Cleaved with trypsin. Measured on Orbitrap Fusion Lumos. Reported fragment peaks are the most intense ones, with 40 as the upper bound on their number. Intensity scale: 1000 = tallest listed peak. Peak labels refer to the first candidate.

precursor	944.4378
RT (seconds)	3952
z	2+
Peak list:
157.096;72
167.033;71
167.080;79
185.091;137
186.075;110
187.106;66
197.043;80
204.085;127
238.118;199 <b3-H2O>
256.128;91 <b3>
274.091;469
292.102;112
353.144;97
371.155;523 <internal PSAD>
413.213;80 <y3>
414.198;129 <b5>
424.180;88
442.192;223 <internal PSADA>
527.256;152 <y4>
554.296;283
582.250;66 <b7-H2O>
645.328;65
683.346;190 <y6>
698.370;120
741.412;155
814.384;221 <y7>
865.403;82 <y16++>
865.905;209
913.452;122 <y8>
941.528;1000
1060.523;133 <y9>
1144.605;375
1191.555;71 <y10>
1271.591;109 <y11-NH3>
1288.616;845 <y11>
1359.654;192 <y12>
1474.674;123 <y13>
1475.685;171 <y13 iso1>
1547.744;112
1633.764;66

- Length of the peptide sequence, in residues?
  Its length is 18 residues.

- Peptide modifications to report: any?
  No, there is none to report.

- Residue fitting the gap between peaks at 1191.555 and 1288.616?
  It works out to 97.061, which fits proline (P) (residue mass 97.053).

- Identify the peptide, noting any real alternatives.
  SAPSADAPMFVMGVNHEK
Reliability: almost certain